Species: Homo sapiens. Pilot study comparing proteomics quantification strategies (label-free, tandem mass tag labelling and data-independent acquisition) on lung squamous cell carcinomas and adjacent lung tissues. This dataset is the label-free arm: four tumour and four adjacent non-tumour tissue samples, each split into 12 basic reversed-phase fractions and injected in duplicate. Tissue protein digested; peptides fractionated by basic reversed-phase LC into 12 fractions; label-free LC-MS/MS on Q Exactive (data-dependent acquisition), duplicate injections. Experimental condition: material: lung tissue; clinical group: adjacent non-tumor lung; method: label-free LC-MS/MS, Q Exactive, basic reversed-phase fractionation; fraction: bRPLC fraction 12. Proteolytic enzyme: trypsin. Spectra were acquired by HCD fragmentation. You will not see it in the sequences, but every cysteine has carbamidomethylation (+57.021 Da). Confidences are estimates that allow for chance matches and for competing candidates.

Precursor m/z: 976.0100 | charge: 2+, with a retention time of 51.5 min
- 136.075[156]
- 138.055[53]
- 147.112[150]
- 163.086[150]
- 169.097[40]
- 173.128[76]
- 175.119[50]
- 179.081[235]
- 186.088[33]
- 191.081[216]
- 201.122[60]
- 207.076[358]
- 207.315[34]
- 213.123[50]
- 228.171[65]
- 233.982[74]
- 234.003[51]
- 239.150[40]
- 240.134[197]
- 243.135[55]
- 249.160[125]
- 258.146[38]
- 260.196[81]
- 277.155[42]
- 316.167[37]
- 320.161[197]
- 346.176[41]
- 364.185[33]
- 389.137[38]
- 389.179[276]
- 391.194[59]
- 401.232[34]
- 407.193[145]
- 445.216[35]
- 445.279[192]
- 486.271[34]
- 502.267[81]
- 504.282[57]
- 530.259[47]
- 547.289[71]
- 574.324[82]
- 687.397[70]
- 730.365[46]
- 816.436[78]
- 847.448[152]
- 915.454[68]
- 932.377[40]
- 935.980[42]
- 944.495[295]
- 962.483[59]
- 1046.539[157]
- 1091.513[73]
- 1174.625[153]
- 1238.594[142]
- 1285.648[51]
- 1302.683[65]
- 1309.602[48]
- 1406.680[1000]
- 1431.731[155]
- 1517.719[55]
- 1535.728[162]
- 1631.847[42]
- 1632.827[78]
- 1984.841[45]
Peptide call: [+43.0058]-YLSLEQKTEELEGQIK, probability 90%
Formula: C85H139N21O31
Error: +5.6 ppm
From protein: Early endosome antigen 1 (EEA1, Q15075)
Position in protein: 718-733
Protein's organism: Homo sapiens
Observed mass: 1950.005 Da
Residues whose order the peaks leave open: T8-E9, G13-Q14
Labelled peaks:
mz,ion
147.112,y1 +K
260.196,y2 +I
445.279,y4 +GQ
574.324,y5 +E
687.397,y6 +L
816.436,y7 +E
1046.539,y9 +TE
1174.625,y10 +K
1302.683,y11 +Q
1431.731,y12 +E
1631.847,y14 +SL
207.076,b1 +[+43.0058]-Y
320.161,b2 +L
407.193,b3 +S
1285.648,y11-NH3
389.179,b3-H2O
502.267,b4-H2O
179.081,a1
136.075,imm(Y)